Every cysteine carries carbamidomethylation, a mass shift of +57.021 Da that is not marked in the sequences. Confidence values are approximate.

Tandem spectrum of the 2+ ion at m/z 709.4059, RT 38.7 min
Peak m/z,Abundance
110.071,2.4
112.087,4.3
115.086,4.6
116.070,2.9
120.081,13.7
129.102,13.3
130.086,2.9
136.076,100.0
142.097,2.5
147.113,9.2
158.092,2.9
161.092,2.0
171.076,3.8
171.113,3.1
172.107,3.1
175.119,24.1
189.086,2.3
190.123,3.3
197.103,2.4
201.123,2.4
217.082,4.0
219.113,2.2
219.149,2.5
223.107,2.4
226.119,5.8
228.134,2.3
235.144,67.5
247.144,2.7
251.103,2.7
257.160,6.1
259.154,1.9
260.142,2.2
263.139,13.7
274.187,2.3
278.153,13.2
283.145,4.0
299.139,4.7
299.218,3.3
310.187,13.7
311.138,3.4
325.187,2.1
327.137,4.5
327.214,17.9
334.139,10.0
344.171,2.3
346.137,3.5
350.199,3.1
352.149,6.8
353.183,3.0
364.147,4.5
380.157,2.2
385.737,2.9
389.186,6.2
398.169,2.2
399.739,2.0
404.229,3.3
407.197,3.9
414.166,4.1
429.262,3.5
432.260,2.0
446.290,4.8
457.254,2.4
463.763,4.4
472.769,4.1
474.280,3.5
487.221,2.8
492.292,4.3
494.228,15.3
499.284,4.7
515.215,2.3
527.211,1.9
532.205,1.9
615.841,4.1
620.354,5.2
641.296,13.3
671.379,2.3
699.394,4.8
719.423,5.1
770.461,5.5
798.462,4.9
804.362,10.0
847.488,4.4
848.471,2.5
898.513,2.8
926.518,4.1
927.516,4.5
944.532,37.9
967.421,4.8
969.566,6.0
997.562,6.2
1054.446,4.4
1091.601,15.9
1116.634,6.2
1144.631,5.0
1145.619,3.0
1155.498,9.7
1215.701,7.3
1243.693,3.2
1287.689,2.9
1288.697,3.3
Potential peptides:
1. LGRFPQVQAFVR, probability 99%
Chemical formula: C66H104N20O15 | Monoisotopic mass: 1416.7990 Da | Residues whose order the peaks leave open: L1-G2
Interpreted peaks: y1 = 175.119; y2 = 274.187; y4 = 492.292; y5 = 620.354; y6 = 719.423; y7 = 847.488; y8 = 944.532; y8^2 = 472.769; y9 = 1091.601; b2 = 171.113; b3 = 327.214; b4 = 474.280; b6 = 699.394; b6^2 = 350.199; b7 = 798.462; b7^2 = 399.739; b8 = 926.518; b8^2 = 463.763; b9 = 997.562; b9^2 = 499.284; b10 = 1144.631; b11 = 1243.693; y1-NH3 = 158.092; y2-NH3 = 257.160; y3-NH3 = 404.229; y8-NH3 = 927.516; y10-NH3^2 = 615.841; y11-NH3 = 1287.689; b3-NH3 = 310.187; b4-NH3 = 457.254; a3 = 299.218; a4 = 446.290; a9 = 969.566; a10 = 1116.634; a11 = 1215.701; int(PQV) = 325.187; imm(R-NH3) = 112.087; imm(F) = 120.081; y11-NH3 13C = 1288.697

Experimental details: Experimental condition: run type: standard. How were the ions fragmented? By HCD. Sample: chemically synthesised peptides.